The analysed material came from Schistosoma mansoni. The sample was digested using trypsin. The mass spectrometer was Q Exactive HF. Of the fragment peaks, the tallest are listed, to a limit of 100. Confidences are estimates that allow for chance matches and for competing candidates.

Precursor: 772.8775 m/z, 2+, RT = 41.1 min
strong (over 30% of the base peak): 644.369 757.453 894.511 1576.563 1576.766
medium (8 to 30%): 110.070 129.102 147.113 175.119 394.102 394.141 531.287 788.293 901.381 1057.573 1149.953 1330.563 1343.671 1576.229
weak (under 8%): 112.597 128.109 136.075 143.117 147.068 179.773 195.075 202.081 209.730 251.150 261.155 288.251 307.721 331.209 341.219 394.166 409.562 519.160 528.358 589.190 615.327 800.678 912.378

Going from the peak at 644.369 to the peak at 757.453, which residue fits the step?
A gap of 113.084 fits leucine or isoleucine (L/I), residue mass 113.084.

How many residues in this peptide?
The peptide has 13 residues.

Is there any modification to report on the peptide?
No, there is none to report.

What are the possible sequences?
* SNDGNYHIINIER, probability 99%

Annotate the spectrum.
immonium H 110.070
immonium Y 136.075
y1 175.119
b2 202.081
int HI 251.150
int IIN 341.219
y4 531.287
y5 644.369
y6 757.453
b7 788.293
y7 894.511
b8 901.381
y8 1057.573
y11 1343.671

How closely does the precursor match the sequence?
Computed m/z 772.8762, giving +1.6 ppm error.

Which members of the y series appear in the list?
y1, y4, y5, y6, y7, y8 and y11.